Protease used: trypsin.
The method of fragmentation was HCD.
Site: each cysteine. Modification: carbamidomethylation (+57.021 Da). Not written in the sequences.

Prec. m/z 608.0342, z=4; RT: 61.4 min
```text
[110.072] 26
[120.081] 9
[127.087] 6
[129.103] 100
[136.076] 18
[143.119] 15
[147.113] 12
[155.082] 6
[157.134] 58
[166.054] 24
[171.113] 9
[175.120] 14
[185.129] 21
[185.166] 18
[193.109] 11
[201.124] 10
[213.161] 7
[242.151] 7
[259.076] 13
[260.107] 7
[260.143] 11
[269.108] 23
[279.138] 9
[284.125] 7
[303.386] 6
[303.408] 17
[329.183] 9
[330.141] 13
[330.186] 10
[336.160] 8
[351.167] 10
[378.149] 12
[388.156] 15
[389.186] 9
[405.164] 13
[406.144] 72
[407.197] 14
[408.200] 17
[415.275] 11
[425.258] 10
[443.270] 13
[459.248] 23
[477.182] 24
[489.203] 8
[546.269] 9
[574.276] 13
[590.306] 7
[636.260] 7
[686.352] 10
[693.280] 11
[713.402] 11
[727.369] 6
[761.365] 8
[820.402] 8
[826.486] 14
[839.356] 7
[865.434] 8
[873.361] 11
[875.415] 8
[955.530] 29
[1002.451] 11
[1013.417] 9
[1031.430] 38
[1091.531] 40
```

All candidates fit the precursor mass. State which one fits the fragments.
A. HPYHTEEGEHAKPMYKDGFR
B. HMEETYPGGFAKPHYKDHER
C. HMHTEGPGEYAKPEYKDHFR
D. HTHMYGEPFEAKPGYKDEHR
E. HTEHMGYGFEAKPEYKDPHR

Select C (HMHTEGPGEYAKPEYKDHFR). How many b and y ions does each candidate match? 1 for A, 2 for B, 11 for C, 1 for D and 3 for E.

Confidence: 99%
Peak annotations: 1091.531 (y8), 110.072 (imm. H), 269.108 (b2), 459.248 (y3), 136.076 (imm. Y), 388.156 (b3-H2O), 175.120 (y1), 407.197 (internal-YKD), 574.276 (y4), 693.280 (b6), 546.269 (y8++), 120.081 (imm. F), 865.434 (y6), 489.203 (b4-H2O), 820.402 (y13++), 284.125 (internal-EGP), 636.260 (b5), 727.369 (y11++)